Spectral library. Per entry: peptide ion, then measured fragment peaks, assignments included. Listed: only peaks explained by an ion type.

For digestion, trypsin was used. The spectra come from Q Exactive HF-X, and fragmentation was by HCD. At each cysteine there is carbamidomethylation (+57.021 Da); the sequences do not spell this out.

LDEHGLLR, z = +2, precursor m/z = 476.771
458.3153 [100] y4+
298.1914 [75] y5++
420.2269 [57] y7++
353.7078 [54] y6-H2O++
595.3760 [45] y5+
110.0730 [40] immonium H
839.4476 [33] y7+
362.7132 [33] y6++
175.1239 [30] y1+
229.1214 [28] b2+
201.1262 [20] a2+
467.7658 [14] p-H2O++
102.0566 [11] immonium E
288.2069 [11] y2+
401.2917 [10] y3+
665.3353 [6] b6+
158.0939 [6] y1-NH3+
382.1397 [6] DEH internal
Assignment confidence: near certain

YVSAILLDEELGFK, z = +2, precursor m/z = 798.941
235.1470 [100] a2+
136.0774 [73] immonium Y
1063.5807 [59] y9+
263.1420 [42] b2+
1334.7375 [41] y12+
950.4938 [41] y8+
147.1147 [33] y1+
837.4097 [30] y7+
403.2028 [26] b4-H2O+
1176.6713 [20] y10+
120.0825 [19] immonium F
272.1637 [18] SAI internal
421.2132 [16] b4+
351.2077 [16] y3+
332.1641 [15] b3-H2O+
464.2932 [15] y4+
350.1760 [15] b3+
130.0880 [14] y1-NH3+
129.1040 [13] y1-H2O+
722.3833 [12] y6+
534.2994 [11] b5+
1247.7054 [9] y11+
385.2482 [8] SAIL internal
506.3051 [7] a5+
342.2062 [7] LLD internal
593.3352 [7] y5+
102.0566 [7] immonium E
516.2908 [6] b5-H2O+
294.1841 [5] y2+
Assignment confidence: near certain

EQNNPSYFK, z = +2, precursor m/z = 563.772
641.3382 [100] y5+
240.1012 [38] b2-H2O+
147.1148 [35] y1+
294.1853 [32] y2+
129.1041 [30] y1-H2O+
869.4247 [28] y7+
136.0775 [23] immonium Y
457.2516 [19] y3+
130.0881 [18] y1-NH3+
354.1456 [15] b3-H2O+
755.3836 [15] y6+
544.2845 [14] y4+
102.0567 [14] a1+
348.1606 [12] PSY internal
120.0827 [12] immonium F
495.2286 [8] PSYF internal
330.1498 [7] PSY-H2O internal
241.0840 [7] b2-NH3+
258.1113 [7] b2+
623.3253 [7] y5-H2O+
852.3963 [5] y7-NH3+
980.4630 [4] y8-NH3+
101.0726 [4] immonium Q
Assignment confidence: near certain

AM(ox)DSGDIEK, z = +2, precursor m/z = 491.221
129.1042 [100] y1-H2O+
763.3580 [59] y7+
459.2166 [31] p-CH4SO++
147.1145 [31] y1+
648.3240 [22] y6+
423.7000 [21] y8-CH4SO++
219.0824 [20] b2+
130.0879 [17] y1-NH3+
104.0546 [13] immonium M
155.0834 [13] b2-CH4SO+
102.0568 [11] immonium E
389.2458 [10] y3+
276.1583 [9] y2+
455.6998 [9] y8++
447.1843 [8] y8-NH3++
561.2930 [7] y5+
642.2761 [7] b7-CH4SO+
486.2638 [6] y4-H2O+
258.1497 [6] y2-H2O+
Assignment confidence: near certain